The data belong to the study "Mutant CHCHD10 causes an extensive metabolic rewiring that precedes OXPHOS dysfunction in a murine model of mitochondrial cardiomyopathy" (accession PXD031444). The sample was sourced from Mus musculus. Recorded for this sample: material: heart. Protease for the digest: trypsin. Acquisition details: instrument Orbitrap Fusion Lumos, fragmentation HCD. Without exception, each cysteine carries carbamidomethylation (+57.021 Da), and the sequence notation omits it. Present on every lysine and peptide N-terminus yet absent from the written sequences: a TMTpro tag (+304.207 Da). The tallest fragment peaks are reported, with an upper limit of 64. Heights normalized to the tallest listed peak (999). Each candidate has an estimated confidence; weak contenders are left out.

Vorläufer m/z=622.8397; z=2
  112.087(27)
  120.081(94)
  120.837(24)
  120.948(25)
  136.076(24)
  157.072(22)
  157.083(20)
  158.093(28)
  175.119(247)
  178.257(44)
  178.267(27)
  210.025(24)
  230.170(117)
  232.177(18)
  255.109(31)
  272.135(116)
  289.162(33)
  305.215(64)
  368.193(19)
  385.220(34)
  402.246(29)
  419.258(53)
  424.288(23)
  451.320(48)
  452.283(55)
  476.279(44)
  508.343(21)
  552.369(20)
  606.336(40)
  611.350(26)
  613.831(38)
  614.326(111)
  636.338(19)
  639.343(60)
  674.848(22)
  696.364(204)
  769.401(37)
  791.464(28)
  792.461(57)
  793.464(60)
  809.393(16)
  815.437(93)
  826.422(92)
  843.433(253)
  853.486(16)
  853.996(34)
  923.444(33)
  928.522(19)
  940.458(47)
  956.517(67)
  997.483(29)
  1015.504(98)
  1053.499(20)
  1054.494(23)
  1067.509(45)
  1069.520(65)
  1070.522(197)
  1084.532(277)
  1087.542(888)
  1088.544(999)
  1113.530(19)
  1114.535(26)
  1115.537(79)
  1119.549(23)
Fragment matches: 175.119 [y1] | 289.162 [y2] | 402.246 [y3] | 606.336 [y5] | 769.401 [y6] | 826.422 [y7] | 419.258 [b1] | 476.279 [b2] | 639.343 [b3] | 696.364 [b4] | 843.433 [b5] | 956.517 [b6] | 158.093 [y1-NH3] | 272.135 [y2-NH3] | 385.220 [y3-NH3] | 809.393 [y7-NH3] | 611.350 [a3] | 815.437 [a5] | 928.522 [a6] | 613.831 [p-H2O(2+)] | 614.326 [p-NH3(2+)] | 112.087 [imm R-NH3] | 120.081 [imm F] | 136.076 [imm Y] | 305.215 [cleaved tag]
Best candidate: NGYGFINR
Probability: 99%
Mods: only the fixed ones | Chemical formula: C50[13C]7H86N14[15N]2O15 | Error: +1.2 ppm | Explained intensity: 34% | Backbone bonds with an ion: 7 of 7 | Observed mass: 1243.665 Da | Order not shown by the fragments: none